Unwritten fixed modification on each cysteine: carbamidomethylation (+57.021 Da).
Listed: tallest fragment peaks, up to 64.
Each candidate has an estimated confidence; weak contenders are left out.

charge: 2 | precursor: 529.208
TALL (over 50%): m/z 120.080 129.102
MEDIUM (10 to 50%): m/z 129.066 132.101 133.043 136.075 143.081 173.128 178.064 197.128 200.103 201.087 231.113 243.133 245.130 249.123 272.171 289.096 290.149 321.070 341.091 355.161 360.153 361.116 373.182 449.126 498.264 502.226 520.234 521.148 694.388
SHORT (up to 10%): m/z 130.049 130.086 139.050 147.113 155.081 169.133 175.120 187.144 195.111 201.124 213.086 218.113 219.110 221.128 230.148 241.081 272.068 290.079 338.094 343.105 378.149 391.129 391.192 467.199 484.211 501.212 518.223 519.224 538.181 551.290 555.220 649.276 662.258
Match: AAFTECCQA
ID confidence: 99%
Runners-up: none close
Intensity explained: 42%
Source protein: Albumin (ALB, P02768)
Location: 187-195
Taxon: Homo sapiens
Cleavage: one end was not made by the enzyme
Ions assigned:
| m/z | ion |
|---|---|
| 120.080 | immonium F |
| 133.043 | immonium C(cam) |
| 143.081 | b2 |
| 200.103 | y2-H2O |
| 201.087 | y2-NH3 |
| 218.113 | y2 |
| 290.149 | b3 |
| 361.116 | y3-NH3 |
| 373.182 | b4-H2O |
| 378.149 | y3 |
| 391.129 | internal TEC |
| 391.192 | b4 |
| 449.126 | internal CCQ |
| 502.226 | b5-H2O |
| 520.234 | b5 |
| 521.148 | y4-NH3 |
| 538.181 | y4 |
| 662.258 | b6-H2O |

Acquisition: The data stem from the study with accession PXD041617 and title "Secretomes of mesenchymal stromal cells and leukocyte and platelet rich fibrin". Species: Homo sapiens. Proteins were subjected to digestion with trypsin. Measured on LTQ Orbitrap Elite (HCD).